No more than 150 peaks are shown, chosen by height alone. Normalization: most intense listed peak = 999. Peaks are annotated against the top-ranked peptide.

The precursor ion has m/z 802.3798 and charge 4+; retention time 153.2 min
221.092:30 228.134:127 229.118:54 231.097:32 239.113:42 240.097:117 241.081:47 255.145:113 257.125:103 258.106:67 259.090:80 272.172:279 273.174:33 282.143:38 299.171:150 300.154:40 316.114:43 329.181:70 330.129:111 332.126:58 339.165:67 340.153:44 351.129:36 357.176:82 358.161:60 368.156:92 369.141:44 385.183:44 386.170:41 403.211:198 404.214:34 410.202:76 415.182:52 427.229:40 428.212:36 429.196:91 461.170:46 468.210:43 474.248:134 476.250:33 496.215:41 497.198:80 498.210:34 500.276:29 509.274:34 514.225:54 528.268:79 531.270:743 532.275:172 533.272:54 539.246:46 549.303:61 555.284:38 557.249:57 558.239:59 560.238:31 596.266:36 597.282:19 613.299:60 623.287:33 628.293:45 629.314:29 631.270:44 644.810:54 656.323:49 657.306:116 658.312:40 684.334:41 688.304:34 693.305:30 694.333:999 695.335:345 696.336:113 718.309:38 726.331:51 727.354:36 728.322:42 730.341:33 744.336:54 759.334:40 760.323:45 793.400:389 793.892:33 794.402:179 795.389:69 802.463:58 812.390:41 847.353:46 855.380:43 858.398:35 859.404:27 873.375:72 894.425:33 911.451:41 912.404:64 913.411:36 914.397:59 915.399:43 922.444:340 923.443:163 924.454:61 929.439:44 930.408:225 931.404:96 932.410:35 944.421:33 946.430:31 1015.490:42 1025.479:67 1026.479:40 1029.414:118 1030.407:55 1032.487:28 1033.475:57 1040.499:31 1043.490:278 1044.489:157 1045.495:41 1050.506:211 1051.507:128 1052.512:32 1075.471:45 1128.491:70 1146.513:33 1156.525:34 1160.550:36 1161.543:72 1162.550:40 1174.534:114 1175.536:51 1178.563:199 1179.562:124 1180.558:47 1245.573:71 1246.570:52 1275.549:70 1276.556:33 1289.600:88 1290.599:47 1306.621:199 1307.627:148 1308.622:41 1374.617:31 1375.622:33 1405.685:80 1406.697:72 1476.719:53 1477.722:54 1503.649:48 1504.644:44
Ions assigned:
221.092  internal YG
228.134  internal VQ
229.118  y4-NH3++
231.097  internal EE-CO
240.097  internal QE-H2O
241.081  internal EE-H2O
255.145  y2-NH3+
257.125  internal QQ
258.106  internal QE
259.090  internal EE
272.172  y2+
273.174  y2+ M+1
282.143  b3-H2O+
299.171  internal VQA
300.154  b3+
316.114  internal AED
330.129  internal AEE
332.126  internal MAE
339.165  internal EVQ-H2O
340.153  internal EDL-H2O
357.176  internal EVQ
358.161  internal EDL
385.183  internal QQQ
403.211  y3+
404.214  y3+ M+1
415.182  b4+
427.229  internal QAVQ
428.212  internal EVQA
429.196  internal AEDL
461.170  internal MAEE
474.248  y4+
514.225  internal QQQE
528.268  b5+
531.270  y5+
532.275  y5+ M+1
629.314  a6+
644.810  y11-H2O++
657.306  b6+
658.312  b6+ M+1
694.333  y6+
695.335  y6+ M+1
696.336  y6+ M+2
726.331  b7-H2O+
730.341  y13-NH3++
744.336  b7+
793.400  y7+
793.892  y14-H2O++
794.402  y7+ M+1
855.380  b8-H2O+
873.375  b8+
912.404  b9-H2O+
913.411  b9-H2O+ M+1
922.444  y8+
923.443  y8+ M+1
924.454  y8+ M+2
930.408  b9+
931.404  b9+ M+1
932.410  b9+ M+2
1015.490  a10+
1025.479  b10-H2O+
1026.479  b10-H2O+ M+1
1032.487  y9-H2O+
1033.475  y9-NH3+
1043.490  b10+
1044.489  b10+ M+1
1045.495  b10+ M+2
1050.506  y9+
1051.507  y9+ M+1
1052.512  y9+ M+2
1156.525  b11-H2O+
1160.550  y10-H2O+
1161.543  y10-NH3+
1162.550  y10-NH3+ M+1
1174.534  b11+
1175.536  b11+ M+1
1178.563  y10+
1179.562  y10+ M+1
1180.558  y10+ M+2
1245.573  b12+
1246.570  b12+ M+1
1289.600  y11-NH3+
1290.599  y11-NH3+ M+1
1306.621  y11+
1307.627  y11+ M+1
1308.622  y11+ M+2
1374.617  b13+
1375.622  b13+ M+1
1405.685  y12+
1406.697  y12+ M+1
1476.719  y13+
1477.722  y13+ M+1
1503.649  b14+
1504.644  b14+ M+1
Best hit: VAEDLESEGLMAEEVQAVQQQEVYGAMPR (high, 99%)
Mods: none; Elemental formula: C135H216N36O50S2; Error: -0.2 ppm; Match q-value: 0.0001; From protein: Spectrin alpha chain, non-erythrocytic 1 (Sptan1, P16546); Protein's organism: Mus musculus; Observed mass: 3205.490 Da; Order taken from the database: V1-E3, V15-Q16, P28-R29

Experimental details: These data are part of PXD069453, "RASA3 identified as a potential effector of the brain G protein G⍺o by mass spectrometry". This sample is of Mus musculus origin. Recorded for this sample: material: whole brain lysate immunoprecipitate; treatment: anti-Gαo IP, GTPγS; dose: 100 µM nucleotide; extract: gel plug in-gel tryptic digest. The proteins were cleaved with trypsin. The peptide ions were fragmented by HCD; the mass spectrometer was Q Exactive Plus.